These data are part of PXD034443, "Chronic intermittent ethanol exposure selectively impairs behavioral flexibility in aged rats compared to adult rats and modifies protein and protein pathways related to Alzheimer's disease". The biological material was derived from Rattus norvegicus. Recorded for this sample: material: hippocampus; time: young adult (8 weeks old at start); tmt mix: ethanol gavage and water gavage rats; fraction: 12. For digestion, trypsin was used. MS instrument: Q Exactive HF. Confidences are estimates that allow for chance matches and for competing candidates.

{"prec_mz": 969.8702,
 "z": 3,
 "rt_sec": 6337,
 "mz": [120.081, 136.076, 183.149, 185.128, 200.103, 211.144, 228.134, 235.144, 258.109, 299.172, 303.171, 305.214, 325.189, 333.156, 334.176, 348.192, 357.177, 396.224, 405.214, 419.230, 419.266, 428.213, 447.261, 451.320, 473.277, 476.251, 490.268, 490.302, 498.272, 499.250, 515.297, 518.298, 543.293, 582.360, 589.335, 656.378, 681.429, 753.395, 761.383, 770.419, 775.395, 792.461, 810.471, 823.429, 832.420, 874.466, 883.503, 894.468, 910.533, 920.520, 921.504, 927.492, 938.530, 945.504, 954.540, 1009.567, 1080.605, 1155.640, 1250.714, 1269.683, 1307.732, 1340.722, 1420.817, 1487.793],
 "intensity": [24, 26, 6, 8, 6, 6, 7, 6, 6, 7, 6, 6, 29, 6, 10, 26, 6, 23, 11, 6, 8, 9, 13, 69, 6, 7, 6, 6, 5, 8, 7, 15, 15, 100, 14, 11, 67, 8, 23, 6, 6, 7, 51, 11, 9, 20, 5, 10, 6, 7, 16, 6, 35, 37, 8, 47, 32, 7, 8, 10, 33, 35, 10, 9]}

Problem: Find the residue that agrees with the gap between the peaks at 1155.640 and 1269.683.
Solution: Measured gap 114.043 versus residue mass 114.043: a match to asparagine (N).

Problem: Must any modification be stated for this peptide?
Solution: Yes, the peptide has a TMTpro tag on K26.

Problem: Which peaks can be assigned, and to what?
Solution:
  451.320 y1 +K[+304.2071]
  582.360 y2 +M
  681.429 y3 +V
  810.471 y4 +E
  938.530 y5 +Q
  1009.567 y6 +A
  1080.605 y7 +A
  1250.714 y9 +GL
  1307.732 y10 +G
  1420.817 y11 +I
  185.128 b2 +LA
  348.192 b3 +Y
  447.261 b4 +V
  518.298 b5 +A
  589.335 b6 +A
  761.383 b8 +GD
  874.466 b9 +L
  945.504 b10 +A
  1155.640 b12 +PI
  1269.683 b13 +N
  1340.722 b14 +A
  1487.793 b15 +F
  792.461 y4-H2O
  920.520 y5-H2O
  921.504 y5-NH3
  927.492 b10-H2O
  419.266 a4
  490.302 a5
  183.149 PI-CO internal
  200.103 AQ internal
  211.144 PI internal
  228.134 IN internal
  258.109 QE internal
  299.172 INA internal
  325.189 PIN internal
  333.156 NAF internal
  334.176 AYV internal
  357.177 QEV internal
  396.224 APIN internal
  405.214 AYVA internal
  428.213 AQEV internal
  543.293 PINAF internal
  656.378 PINAFI internal
  120.081 immonium F
  136.076 immonium Y
  305.214 intact tag

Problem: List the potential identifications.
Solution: LAYVAAGDLAPINAFIGGLAAQEVMK[+304.2071] 99%

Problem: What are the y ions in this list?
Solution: y1, y2, y3, y4, y5, y6, y7, y9, y10 and y11.

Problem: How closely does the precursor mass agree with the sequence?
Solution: Calculated m/z: 969.8706; error: -0.4 ppm.